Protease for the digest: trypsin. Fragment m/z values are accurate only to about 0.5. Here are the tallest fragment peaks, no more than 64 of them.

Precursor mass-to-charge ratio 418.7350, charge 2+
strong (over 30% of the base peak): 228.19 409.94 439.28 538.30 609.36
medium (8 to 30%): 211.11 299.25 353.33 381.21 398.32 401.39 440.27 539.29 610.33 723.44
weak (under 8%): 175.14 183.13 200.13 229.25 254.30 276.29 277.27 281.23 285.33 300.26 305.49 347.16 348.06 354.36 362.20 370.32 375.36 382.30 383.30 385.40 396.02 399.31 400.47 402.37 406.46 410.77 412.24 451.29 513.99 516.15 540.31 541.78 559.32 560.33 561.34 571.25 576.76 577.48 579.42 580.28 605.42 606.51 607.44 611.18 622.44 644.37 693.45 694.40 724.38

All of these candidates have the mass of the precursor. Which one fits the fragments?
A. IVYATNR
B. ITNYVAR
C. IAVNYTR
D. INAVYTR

Pick D, INAVYTR. Matched b and y ions stand at 3 for A, 5 for B, 8 for C and 12 for D.

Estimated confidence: 0.99
Ions assigned: 175.14 (y_1) | 211.11 (b_2-NH3) | 228.19 (b_2) | 276.29 (y_2) | 299.25 (b_3) | 353.33 (y_6-H2O²⁺) | 362.20 (y_6²⁺) | 370.32 (a_4) | 381.21 (b_4-NH3) | 382.30 (b_4-NH3 M+1) | 398.32 (b_4) | 399.31 (b_4 M+1) | 409.94 (precursor-H2O²⁺) | 439.28 (y_3) | 440.27 (y_3 M+1) | 538.30 (y_4) | 539.29 (y_4 M+1) | 561.34 (b_5) | 609.36 (y_5) | 610.33 (y_5 M+1) | 723.44 (y_6) | 724.38 (y_6 M+1)